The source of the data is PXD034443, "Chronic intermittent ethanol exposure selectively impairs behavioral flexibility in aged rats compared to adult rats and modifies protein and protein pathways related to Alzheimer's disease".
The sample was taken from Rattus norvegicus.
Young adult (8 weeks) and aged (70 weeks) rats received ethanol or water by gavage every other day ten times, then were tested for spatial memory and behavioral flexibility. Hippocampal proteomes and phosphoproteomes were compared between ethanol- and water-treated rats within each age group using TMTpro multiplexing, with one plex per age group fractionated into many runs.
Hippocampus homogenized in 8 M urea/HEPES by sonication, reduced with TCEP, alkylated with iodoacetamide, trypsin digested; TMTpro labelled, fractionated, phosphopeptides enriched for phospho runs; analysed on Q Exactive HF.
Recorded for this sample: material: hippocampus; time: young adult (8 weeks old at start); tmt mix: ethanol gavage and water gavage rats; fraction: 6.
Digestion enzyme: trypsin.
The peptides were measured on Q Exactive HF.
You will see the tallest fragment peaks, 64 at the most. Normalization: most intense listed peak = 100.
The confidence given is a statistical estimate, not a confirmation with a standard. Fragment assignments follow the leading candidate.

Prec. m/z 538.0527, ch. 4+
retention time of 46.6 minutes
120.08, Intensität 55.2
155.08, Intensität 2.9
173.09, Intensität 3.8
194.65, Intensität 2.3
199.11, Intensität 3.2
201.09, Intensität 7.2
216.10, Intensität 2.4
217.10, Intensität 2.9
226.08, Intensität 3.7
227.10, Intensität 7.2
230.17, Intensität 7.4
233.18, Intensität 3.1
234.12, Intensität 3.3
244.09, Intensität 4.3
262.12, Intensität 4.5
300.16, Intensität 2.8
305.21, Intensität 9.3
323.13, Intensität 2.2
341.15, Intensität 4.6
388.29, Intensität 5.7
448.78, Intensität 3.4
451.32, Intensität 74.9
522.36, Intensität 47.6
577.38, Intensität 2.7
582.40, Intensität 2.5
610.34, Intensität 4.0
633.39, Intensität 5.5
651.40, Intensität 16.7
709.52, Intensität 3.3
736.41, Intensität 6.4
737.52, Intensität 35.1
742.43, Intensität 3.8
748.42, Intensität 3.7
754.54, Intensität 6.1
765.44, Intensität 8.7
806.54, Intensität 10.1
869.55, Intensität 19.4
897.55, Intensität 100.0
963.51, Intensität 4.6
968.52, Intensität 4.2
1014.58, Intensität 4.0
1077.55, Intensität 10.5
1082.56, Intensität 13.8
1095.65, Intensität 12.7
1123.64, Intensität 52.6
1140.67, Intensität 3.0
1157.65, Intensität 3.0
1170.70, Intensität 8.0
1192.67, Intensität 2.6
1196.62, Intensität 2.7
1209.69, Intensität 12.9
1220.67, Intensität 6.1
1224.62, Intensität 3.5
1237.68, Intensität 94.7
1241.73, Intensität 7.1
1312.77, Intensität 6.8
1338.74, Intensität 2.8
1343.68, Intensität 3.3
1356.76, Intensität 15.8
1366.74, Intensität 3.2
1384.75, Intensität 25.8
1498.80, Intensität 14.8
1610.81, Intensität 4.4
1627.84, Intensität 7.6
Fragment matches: 451.32: y1+ +K[+304.2071] | 522.36: y2+ +A | 651.40: y3+ +E | 765.44: y4+ +N | 737.52: b1+ +[+304.2071]-K[+304.2071] | 897.55: b2+ +C[+57.0215] | 1123.64: b4+ +PE | 1237.68: b5+ +N | 1384.75: b6+ +F | 1498.80: b7+ +N | 1627.84: b8+ +E | 633.39: y3-H2O+ | 748.42: y4-NH3+ | 1220.67: b5-NH3+ | 610.34: b5-H2O++ | 1366.74: b6-H2O+ | 1610.81: b8-NH3+ | 709.52: a1+ | 869.55: a2+ | 1095.65: a4+ | 1209.69: a5+ | 1356.76: a6+ | 173.09: internal-EA-CO | 199.11: internal-PE-CO | 201.09: internal-EA | 216.10: internal-EN-CO | 226.08: internal-EN-H2O | 227.10: internal-PE | 234.12: internal-NF-CO | 244.09: internal-EN | 262.12: internal-NF | 323.13: internal-PEN-H2O | 341.15: internal-PEN | 120.08: Imm-F | 305.21: whole tag
Match: [+304.2071]-K[+304.2071]C[+57.0215]PENFNEAK[+304.2071]
Certainty: 99%
Theoretical neutral mass: 2148.1819 Da | Precursor mass error: -0.1 ppm | Bonds covered: 8 of 9 | Order not fixed by the main ion series: P3-E4